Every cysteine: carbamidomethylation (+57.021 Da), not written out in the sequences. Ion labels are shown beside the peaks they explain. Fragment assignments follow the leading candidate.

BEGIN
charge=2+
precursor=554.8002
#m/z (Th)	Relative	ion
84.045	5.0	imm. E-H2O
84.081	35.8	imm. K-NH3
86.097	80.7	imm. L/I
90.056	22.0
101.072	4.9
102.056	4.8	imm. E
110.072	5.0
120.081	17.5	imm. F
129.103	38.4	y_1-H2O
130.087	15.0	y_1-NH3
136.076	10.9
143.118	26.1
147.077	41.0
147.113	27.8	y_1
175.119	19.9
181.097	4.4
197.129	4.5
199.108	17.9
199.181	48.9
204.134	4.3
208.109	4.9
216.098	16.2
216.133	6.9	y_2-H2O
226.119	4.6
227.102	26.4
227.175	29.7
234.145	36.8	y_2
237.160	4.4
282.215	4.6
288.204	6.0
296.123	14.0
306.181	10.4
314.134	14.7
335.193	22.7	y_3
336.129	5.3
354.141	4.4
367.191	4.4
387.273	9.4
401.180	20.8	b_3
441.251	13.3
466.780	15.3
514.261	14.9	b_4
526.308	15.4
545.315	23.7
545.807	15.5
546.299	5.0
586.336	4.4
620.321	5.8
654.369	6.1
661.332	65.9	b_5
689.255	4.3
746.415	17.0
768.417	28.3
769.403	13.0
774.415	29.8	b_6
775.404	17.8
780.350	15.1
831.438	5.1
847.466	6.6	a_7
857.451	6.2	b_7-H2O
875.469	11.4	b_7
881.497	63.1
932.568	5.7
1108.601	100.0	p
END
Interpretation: REDIFITSK
Conf.: strong, 90%
PTMs: none
Share of listed intensity explained: 46%
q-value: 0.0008
Neutral mass: 1107.586 Da

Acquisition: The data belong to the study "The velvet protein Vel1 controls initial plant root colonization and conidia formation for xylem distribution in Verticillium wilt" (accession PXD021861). organism=Verticillium dahliae JR2. The peptides come from proteins digested with trypsin. The instrument used was Q Exactive HF. Multiply charged fragments may be listed at their singly charged m/z, since the data were charge-deconvoluted.